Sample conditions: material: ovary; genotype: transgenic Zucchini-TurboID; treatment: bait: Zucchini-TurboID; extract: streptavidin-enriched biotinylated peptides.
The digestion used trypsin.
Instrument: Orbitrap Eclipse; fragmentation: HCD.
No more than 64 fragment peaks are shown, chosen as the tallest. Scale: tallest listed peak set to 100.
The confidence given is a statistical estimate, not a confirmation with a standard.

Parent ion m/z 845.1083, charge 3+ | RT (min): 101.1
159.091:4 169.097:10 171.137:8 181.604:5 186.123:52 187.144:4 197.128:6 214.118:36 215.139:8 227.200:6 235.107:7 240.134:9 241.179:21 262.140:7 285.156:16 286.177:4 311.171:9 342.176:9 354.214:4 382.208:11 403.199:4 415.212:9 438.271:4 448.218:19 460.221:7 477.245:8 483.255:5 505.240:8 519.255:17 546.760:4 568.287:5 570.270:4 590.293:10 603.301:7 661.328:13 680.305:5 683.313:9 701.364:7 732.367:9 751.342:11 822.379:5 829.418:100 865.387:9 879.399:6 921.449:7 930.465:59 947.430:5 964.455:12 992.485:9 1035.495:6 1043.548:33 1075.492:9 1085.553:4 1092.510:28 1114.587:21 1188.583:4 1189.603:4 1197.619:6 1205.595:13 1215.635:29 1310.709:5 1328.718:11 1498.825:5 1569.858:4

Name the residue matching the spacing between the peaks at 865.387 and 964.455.
The gap equals 99.068 and corresponds to valine (V), which has a residue mass of 99.068.

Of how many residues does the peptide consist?
25 residues long.

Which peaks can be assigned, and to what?
y2 at 262.140, y3 at 448.218, y4 at 519.255, y5 at 590.293, y6 at 661.328, y7 at 732.367, y8 at 829.418, y8^2 at 415.212, y9 at 930.465, y10 at 1043.548, y11 at 1114.587, y12 at 1215.635, y13 at 1328.718, y15 at 1498.825, y16 at 1569.858, b2 at 214.118, b3 at 285.156, b4 at 342.176, b5 at 505.240, b8 at 865.387, b9 at 964.455, b10 at 1035.495, b11 at 1092.510, b12 at 1205.595, y12-H2O at 1197.619, y13-H2O at 1310.709, b9-NH3 at 947.430, b11-NH3 at 1075.492, a2 at 186.123, a5 at 477.245, internal-PA at 169.097, internal-LT-CO at 187.144, internal-LT-H2O at 197.128, internal-LT at 215.139, internal-PAA at 240.134, internal-LTA at 286.177, internal-PAAA at 311.171, internal-PAAAA at 382.208, internal-SC[Carbamidomethyl]LV at 460.221, internal-PAAAAW at 568.287, W immonium at 159.091

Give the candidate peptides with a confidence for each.
NVAGYSC[Carbamidomethyl]LVAGILTALTPAAAAWDK
Certainty: secure

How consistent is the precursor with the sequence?
Using the theoretical m/z of 845.1088, one obtains an error of -0.6 ppm.

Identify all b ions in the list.
b2, b3, b4, b5, b8, b9, b10, b11 and b12.